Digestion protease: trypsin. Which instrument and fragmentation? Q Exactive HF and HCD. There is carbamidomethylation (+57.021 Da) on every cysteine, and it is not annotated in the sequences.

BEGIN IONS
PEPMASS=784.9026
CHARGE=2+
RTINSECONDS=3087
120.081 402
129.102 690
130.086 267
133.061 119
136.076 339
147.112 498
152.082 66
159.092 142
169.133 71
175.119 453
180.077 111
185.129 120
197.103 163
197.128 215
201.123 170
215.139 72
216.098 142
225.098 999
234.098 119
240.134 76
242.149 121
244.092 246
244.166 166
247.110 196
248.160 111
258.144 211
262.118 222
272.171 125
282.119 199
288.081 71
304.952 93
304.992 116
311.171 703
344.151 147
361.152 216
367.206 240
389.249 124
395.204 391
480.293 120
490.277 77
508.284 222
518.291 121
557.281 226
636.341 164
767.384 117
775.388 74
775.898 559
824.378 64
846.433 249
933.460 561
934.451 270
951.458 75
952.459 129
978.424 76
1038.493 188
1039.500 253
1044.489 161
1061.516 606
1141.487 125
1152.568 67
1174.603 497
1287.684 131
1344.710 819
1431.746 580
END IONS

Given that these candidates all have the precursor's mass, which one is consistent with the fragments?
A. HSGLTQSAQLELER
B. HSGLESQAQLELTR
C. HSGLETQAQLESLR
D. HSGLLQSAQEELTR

The answer is D. Per candidate, the matched b and y ions number 9 for A, 10 for B, 10 for C and 16 for D.

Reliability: firm
Annotated peaks: y1 at 175.119; a2 at 197.103; int(LT-H2O) at 197.128; int(LT) at 215.139; int(QS) at 216.098; b2 at 225.098; int(SGL-H2O) at 240.134; int(LQ) at 242.149; int(SGL) at 258.144; b3 at 282.119; a4 at 367.206; y3 at 389.249; b4 at 395.204; a5 at 480.293; b5-H2O at 490.277; b5 at 508.284; y4 at 518.291; b6 at 636.341; y6 at 775.388; precursor-H2O^2 at 775.898; y7 at 846.433; y8 at 933.460; y9-NH3 at 1044.489; y9 at 1061.516; y10 at 1174.603; y11 at 1287.684; y12 at 1344.710; y13 at 1431.746